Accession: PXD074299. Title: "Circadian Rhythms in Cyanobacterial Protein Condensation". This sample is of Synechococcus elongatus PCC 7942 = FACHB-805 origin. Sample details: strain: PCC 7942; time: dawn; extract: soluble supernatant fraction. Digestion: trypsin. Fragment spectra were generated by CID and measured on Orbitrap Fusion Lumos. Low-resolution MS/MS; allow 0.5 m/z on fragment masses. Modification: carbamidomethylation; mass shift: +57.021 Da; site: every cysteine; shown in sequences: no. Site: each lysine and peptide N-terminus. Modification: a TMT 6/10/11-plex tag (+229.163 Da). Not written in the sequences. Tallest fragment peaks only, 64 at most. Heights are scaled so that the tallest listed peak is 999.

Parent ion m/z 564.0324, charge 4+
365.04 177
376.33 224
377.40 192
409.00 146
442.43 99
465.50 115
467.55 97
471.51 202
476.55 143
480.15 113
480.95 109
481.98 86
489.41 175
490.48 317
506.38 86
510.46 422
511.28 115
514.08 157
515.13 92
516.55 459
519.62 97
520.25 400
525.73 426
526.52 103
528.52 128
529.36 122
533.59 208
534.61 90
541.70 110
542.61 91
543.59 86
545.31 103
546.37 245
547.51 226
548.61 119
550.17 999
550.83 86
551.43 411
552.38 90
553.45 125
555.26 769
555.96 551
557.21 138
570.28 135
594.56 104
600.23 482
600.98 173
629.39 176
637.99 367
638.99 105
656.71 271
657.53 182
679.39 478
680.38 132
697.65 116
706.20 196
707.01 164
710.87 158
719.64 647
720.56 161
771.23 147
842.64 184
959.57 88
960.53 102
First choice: IVQSNAHSAWNHEGGNFR [0.99]
Calculated monoisotopic mass: 2252.1038 Da | Error: -1.5 ppm | Share of listed intensity explained: 28% | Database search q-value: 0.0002 | Residues the ladder does not order: I1-V2, Q3-H7, A9-N11, G14-R18
Fragment ions:
442.43 b2
490.48 b7^2+
525.73 b12^3+
550.17 y5
553.45 b3-NH3
594.56 y10^2+
637.99 y11^2+ or y17^3+
679.39 y6
680.38 y6 M+1
719.64 b11^2+
842.64 b6 or y15^2+